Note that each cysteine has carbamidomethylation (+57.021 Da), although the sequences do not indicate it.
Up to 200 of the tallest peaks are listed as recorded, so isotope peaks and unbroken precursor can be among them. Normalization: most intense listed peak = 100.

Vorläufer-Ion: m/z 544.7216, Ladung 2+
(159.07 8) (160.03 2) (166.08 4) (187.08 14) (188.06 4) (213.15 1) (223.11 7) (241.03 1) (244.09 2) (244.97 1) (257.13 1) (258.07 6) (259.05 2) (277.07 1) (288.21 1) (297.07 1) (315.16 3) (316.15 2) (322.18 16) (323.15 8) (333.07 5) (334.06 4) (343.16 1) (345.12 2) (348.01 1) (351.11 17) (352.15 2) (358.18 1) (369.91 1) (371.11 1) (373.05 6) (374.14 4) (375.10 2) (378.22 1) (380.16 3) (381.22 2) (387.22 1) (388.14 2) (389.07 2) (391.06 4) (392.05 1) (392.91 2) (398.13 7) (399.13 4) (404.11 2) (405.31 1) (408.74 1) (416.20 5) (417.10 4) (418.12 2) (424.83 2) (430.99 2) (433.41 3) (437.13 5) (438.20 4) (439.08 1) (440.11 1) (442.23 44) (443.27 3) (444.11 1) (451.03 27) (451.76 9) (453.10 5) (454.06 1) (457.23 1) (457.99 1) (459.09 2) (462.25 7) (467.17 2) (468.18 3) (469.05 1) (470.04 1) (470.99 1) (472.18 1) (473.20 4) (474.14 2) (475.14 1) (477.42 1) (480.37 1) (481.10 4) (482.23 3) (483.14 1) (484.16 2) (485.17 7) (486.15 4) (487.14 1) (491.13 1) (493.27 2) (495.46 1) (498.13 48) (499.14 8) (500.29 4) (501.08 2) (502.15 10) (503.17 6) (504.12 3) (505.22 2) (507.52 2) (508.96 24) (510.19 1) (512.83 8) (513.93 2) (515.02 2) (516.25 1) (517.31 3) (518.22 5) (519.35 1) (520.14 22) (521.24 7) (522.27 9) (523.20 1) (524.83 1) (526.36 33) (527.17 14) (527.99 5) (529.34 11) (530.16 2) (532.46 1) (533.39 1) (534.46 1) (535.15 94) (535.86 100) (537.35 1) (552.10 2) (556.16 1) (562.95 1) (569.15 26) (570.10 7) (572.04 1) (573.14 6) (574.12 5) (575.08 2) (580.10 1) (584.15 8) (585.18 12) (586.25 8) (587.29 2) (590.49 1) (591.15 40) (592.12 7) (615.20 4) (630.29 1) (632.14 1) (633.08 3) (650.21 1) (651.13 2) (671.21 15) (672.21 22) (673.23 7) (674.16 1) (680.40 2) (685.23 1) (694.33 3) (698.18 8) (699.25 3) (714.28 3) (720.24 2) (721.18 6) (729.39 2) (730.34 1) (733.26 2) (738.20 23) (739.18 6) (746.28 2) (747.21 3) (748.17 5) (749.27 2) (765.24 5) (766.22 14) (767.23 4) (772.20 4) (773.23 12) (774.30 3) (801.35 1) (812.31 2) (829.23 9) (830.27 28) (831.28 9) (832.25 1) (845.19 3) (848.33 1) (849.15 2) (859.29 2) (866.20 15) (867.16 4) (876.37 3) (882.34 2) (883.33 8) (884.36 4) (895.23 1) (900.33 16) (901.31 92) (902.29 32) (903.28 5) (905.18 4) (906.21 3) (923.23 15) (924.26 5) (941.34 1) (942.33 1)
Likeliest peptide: ENFEAM[+15.9949]QGF
Chance of being right: 0.99
Also possible: none close
Modified residues: oxidation on M6
Formula: C47H65N11O17S
Theoretical neutral mass: 1087.4281 Da
Precursor error: +0.5 ppm
Bond coverage: 7 of 8
From protein: Lactaldehyde dehydrogenase (aldA, P25553)
Location: 440-448
Taxon: Escherichia coli
Residues whose order the peaks leave open: E1-N2
Fragment matches:
y1 166.08
y2 223.11
y3 351.11
y4 498.13
y5 569.15
y6 698.18
y7 845.19
b2 244.09
b3 391.06
b4 520.14
b5 591.15
b6 738.20
b7 866.20
b8 923.23
y3-H2O 333.07
y4-NH3 481.10
y5-NH3 552.10
b3-H2O 373.05
b4-H2O 502.15
b5-H2O 573.14
b6-H2O 720.24
b6-NH3 721.18
prec-H2O++ 535.86
y3 isotope 352.15
b3 isotope 392.05
y4 isotope 499.14
b4 isotope 521.24
y5 isotope 570.10
b5 isotope 592.12
y6 isotope 699.25
b6 isotope 739.18
b7 isotope 867.16
b8 isotope 924.26

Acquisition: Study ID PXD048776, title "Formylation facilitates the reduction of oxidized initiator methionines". Sample from Escherichia coli. Recorded for this sample: method: C18 nanoLC, Orbitrap Fusion Lumos, positive mode, DDA CID. Peptides were produced with trypsin as the protease. Frag. method: CID. Low-resolution MS/MS; allow 0.5 m/z on fragment masses.